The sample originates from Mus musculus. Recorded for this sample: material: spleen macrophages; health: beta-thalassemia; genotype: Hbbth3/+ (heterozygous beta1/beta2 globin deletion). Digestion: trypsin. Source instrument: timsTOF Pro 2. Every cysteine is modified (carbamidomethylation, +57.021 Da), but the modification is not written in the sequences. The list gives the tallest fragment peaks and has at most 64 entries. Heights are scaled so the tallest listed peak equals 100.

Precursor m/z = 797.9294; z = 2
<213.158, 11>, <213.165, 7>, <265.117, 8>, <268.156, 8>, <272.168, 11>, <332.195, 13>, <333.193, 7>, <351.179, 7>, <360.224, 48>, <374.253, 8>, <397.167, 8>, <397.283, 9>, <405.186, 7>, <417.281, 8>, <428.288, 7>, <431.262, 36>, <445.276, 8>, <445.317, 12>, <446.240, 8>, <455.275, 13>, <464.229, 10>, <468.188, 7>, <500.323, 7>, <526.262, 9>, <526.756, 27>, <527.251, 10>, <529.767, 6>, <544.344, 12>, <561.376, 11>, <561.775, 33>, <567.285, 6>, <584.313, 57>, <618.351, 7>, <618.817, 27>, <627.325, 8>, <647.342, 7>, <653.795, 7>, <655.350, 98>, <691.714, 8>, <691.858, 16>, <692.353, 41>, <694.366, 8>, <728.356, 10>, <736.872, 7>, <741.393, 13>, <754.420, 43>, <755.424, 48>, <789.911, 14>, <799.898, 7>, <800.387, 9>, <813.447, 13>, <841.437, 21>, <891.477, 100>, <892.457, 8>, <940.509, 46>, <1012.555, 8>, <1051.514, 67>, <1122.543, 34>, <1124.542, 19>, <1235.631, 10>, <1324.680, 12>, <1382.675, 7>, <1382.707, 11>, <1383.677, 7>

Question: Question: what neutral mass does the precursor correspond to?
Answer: 1593.844 Da, i.e. (m/z − 1.00728) × 2.

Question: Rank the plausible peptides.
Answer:
  LVFLACHVAPTNPR [99%]

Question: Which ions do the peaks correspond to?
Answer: [(891.477, "y8"), (655.350, "y6"), (1051.514, "y9"), (584.313, "y5"), (360.224, "b3"), (940.509, "b8"), (754.420, "y7"), (431.262, "int(VFLA)"), (1122.543, "y10"), (561.775, "y10++"), (841.437, "b7"), (691.858, "y12++"), (741.393, "y13++"), (813.447, "a7"), (332.195, "int(FLA)"), (544.344, "b5"), (213.158, "b2"), (1382.707, "y12"), (272.168, "y2"), (1235.631, "y11"), (526.262, "y9++"), (446.240, "y8++"), (397.167, "int(CHV)"), (567.285, "y5-NH3")]

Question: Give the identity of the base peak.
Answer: m/z 891.477 = y8; the last 8 residues (HVAPTNPR), charge 1+.

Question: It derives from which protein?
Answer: DNA replication licensing factor MCM6 (Mcm6, P97311), residues 296 to 309.

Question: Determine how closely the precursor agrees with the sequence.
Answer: Theoretical m/z 797.9298; mass error -0.5 ppm.